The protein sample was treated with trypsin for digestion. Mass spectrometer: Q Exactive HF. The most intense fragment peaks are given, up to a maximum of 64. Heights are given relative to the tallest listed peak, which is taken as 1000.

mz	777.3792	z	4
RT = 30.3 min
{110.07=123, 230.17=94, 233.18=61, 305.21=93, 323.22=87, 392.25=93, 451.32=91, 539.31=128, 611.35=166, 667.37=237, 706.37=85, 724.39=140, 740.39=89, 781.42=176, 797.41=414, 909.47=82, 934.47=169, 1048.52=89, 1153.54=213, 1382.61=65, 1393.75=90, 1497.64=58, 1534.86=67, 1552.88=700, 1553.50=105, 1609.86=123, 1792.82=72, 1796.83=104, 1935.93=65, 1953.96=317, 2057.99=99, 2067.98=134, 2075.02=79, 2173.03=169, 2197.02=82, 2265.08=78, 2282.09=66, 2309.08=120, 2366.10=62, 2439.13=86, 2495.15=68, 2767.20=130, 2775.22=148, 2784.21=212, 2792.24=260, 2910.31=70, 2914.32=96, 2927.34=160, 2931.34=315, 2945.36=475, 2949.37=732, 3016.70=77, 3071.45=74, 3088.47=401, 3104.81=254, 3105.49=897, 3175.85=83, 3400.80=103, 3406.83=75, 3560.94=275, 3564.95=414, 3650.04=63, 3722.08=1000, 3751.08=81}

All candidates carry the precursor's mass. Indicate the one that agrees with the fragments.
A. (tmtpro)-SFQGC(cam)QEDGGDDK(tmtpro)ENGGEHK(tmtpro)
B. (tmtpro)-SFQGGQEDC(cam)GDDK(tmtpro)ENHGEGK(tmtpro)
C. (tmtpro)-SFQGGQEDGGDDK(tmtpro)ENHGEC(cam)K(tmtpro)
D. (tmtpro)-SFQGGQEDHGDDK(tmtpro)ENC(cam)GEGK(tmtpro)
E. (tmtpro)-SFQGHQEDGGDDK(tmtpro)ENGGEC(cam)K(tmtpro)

Option C.

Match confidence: very high, 99%
Interpreted peaks:
y1: 451.32
y2: 611.35
y3: 740.39
y4: 797.41
y5: 934.47
y6: 1048.52
y8: 1609.86
y12: 1953.96
b1: 392.25
b2: 539.31
b3: 667.37
b4: 724.39
b5: 781.42
b6: 909.47
b8: 1153.54
b11: 1382.61
b12: 1497.64
b15: 2173.03
y12-H2O: 1935.93
y15-NH3: 2309.08
H immonium: 110.07
intact tag: 305.21